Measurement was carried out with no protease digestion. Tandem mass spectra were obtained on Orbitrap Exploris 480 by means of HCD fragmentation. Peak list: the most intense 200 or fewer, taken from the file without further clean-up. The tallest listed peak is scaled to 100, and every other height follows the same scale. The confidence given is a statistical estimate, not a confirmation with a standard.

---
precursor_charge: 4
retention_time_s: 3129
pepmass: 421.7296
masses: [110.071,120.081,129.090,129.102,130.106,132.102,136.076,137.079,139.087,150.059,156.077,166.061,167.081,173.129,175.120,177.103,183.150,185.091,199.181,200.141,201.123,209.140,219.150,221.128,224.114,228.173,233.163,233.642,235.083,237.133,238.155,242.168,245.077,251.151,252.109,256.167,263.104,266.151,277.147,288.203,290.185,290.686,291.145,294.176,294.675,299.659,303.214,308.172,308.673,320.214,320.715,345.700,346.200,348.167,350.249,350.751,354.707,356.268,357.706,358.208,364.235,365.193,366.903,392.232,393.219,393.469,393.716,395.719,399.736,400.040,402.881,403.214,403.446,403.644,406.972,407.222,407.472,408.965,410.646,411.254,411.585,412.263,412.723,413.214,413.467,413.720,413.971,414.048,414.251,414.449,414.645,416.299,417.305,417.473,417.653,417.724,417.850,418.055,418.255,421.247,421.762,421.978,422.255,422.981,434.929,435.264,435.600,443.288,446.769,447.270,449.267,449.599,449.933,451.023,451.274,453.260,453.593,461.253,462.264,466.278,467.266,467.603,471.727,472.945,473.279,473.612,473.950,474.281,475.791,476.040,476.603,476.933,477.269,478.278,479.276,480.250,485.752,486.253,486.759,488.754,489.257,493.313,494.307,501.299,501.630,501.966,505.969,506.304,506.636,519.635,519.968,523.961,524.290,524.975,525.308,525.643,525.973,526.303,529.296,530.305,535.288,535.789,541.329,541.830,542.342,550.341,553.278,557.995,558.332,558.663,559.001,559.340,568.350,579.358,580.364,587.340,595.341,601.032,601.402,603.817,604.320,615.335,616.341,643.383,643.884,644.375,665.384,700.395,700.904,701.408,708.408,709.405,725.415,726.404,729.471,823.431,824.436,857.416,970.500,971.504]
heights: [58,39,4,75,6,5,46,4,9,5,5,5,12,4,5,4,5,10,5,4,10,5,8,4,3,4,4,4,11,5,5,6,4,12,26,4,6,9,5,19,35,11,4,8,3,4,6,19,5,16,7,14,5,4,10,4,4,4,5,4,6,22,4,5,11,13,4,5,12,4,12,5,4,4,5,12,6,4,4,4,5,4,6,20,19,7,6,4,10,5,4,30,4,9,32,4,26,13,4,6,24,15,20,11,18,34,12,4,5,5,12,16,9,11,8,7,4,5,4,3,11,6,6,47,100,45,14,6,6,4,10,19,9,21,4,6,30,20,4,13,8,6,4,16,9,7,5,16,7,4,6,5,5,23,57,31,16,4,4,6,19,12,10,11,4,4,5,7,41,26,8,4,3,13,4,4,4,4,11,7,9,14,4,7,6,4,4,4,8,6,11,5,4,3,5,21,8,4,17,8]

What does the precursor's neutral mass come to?
Evaluating 4 × (m/z − 1.00728) gives 1682.889 Da.

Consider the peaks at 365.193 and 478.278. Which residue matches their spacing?
gap=113.085; residue=leucine or isoleucine (L/I); residue mass=113.084

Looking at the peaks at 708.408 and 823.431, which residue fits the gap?
The step is 115.023; aspartate (D) has residue mass 115.027 and matches it.

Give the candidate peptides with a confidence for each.
NHLLHVFDEYKRI [almost certain, 99%]

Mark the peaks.
m/z 132.10: y1
m/z 288.20: y2
m/z 416.30: y3
m/z 579.36: y4
m/z 290.19: y4²⁺
m/z 708.41: y5
m/z 354.71: y5²⁺
m/z 823.43: y6
m/z 970.50: y7
m/z 485.75: y7²⁺
m/z 535.29: y8²⁺
m/z 603.82: y9²⁺
m/z 402.88: y9³⁺
m/z 523.96: y12³⁺
m/z 393.22: y12⁴⁺
m/z 252.11: b2
m/z 365.19: b3
m/z 478.28: b4
m/z 615.34: b5
m/z 308.17: b5²⁺
m/z 357.71: b6²⁺
m/z 488.75: b8²⁺
m/z 553.28: b9²⁺
m/z 200.14: y3-NH3²⁺
m/z 345.70: y5-H2O²⁺
m/z 235.08: b2-NH3
m/z 348.17: b3-NH3
m/z 461.25: b4-NH3
m/z 299.66: b5-NH3²⁺
m/z 224.11: a2
m/z 587.34: a5
m/z 417.47: precursor-NH3⁴⁺
m/z 364.24: int HLL
m/z 110.07: imm H
m/z 120.08: imm F
m/z 136.08: imm Y
m/z 137.08: imm Y 13C
m/z 290.69: y4²⁺ 13C
m/z 308.67: b5²⁺ 13C
m/z 346.20: y5-H2O²⁺ 13C
m/z 358.21: b6²⁺ 13C
m/z 393.47: y12⁴⁺ 13C
m/z 393.72: y12⁴⁺ 13C2
m/z 403.21: y9³⁺ 13C
m/z 417.31: y3 13C
m/z 417.72: precursor-NH3⁴⁺ 13C
m/z 486.25: y7²⁺ 13C
m/z 486.76: y7²⁺ 13C2
m/z 489.26: b8²⁺ 13C
m/z 535.79: y8²⁺ 13C
m/z 580.36: y4 13C
m/z 604.32: y9²⁺ 13C
m/z 616.34: b5 13C
m/z 709.41: y5 13C
m/z 824.44: y6 13C
m/z 971.50: y7 13C